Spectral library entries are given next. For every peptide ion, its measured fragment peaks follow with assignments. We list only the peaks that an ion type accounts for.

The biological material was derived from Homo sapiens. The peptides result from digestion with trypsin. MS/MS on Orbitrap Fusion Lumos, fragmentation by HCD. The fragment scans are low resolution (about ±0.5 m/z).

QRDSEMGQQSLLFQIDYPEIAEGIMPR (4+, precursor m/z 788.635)
175.08 40 y1
244.13 49 b4^2+
272.05 40 y2
403.11 27 y3
516.24 20 y4
557.00 35 y10^2+
573.30 69 y5
574.69 22 b10^2+
616.29 20 b5
702.28 73 y6
703.37 35 y6 iso1
747.18 20 b6
773.34 100 y7
774.43 27 y7 iso1
886.56 24 y8
932.45 29 b8
1015.46 46 y9
1112.39 32 y10
1129.36 23 b10-18
1345.62 29 a12
Match probability: 0.98

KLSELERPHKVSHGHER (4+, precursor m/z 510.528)
175.07 87 y1
225.10 32 b2-17
249.66 22 y4^2+
301.15 18 a3
304.19 22 y2
318.23 19 y5^2+
411.19 39 y7^2+
498.23 67 y4
506.37 49 prec-18^4+
544.19 38 y9^2+
545.76 19 b9^2+
599.90 47 y15^3+
635.23 53 y5
722.27 100 y6
791.56 44 y13^2+
821.41 91 y7
899.42 41 y15^2+
Match probability: 0.99

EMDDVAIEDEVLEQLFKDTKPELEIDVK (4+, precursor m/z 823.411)
233.09 66 a2
243.05 77 b2-18
246.17 100 y2
261.12 29 b2
344.18 24 y3-17
358.12 38 b3-18
376.14 26 b3
474.32 24 y4
491.23 23 b4
572.15 28 b5-18
586.52 27 y10^2+
699.36 27 y6-17
942.44 52 y8
1023.16 37 y17^2+
1070.58 23 y9
1072.97 26 y18^2+
1171.74 36 y10
1172.60 23 y10 iso1
1194.56 25 y20^2+
1259.51 51 y21^2+
1414.63 30 y12
1415.68 29 y12 iso1
1561.90 25 y13
1674.99 33 y14
Match probability: 0.99